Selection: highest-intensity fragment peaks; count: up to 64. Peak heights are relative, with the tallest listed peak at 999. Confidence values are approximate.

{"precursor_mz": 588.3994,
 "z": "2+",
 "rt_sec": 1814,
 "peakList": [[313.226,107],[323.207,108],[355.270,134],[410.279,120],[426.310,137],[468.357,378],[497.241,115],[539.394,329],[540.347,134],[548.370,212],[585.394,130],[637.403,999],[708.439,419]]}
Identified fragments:
mz,ion
637.403,y6
708.439,y7
468.357,b4
539.394,b5
426.310,internal-IKLA
540.347,y5
355.270,b3
410.279,internal-KLAP
323.207,internal-PPK
313.226,internal-KLA
Ranked matches:
1. IIKLAPPPKKA (highly likely)
Elemental formula: C57H102N14O12
Calculated monoisotopic mass: 1174.7802 Da
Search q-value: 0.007
Protein: Astrocytic phosphoprotein PEA-15 (Cadr_000024562, A0A5N4CP08)
Species: Camelus dromedarius
Residues the ladder does not order: I1-K3, P7-A11

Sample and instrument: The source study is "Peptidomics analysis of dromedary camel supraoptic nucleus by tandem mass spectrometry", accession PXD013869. This sample is of Camelus dromedarius origin. Sample conditions: run type: fraction series; material: supraoptic nucleus; setting: winter; extract: aqueous 2,5-dihydroxybenzoic acid extract, C18 HPLC fraction. Was there a digestion step? No, the peptides were measured without protease treatment. Data were collected on impact HD.